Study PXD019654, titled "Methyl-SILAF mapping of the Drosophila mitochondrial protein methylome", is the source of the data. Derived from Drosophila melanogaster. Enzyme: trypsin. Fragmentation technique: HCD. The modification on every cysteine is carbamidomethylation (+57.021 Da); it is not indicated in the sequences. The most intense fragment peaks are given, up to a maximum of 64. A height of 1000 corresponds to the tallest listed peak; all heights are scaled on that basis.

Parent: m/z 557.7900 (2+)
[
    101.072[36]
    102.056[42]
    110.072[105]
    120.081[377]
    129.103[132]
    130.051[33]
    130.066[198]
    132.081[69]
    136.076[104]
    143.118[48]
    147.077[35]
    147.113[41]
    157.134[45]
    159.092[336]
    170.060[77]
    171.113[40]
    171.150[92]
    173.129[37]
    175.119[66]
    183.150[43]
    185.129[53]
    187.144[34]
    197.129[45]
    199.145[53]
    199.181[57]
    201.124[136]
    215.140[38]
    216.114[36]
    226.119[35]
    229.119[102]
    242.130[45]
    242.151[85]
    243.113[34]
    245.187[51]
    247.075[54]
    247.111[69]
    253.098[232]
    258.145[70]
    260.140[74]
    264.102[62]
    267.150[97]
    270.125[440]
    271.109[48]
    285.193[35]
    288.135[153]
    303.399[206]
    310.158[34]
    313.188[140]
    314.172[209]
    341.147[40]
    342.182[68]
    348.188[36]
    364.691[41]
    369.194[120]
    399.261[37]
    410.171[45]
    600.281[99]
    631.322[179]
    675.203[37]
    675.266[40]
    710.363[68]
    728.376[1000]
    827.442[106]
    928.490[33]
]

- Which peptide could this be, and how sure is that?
  1. WTVPPWNSK (confidence 99%)

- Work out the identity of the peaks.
  y(1)-H2O: 129.103
y(1): 147.113
imm W: 159.092
a(2): 260.140
b(2)-H2O: 270.125
b(2): 288.135
y(3): 348.188
y(6)++: 364.691
b(3)-H2O: 369.194
y(5): 631.322
y(6)-H2O: 710.363
y(6): 728.376
y(7): 827.442
y(8): 928.490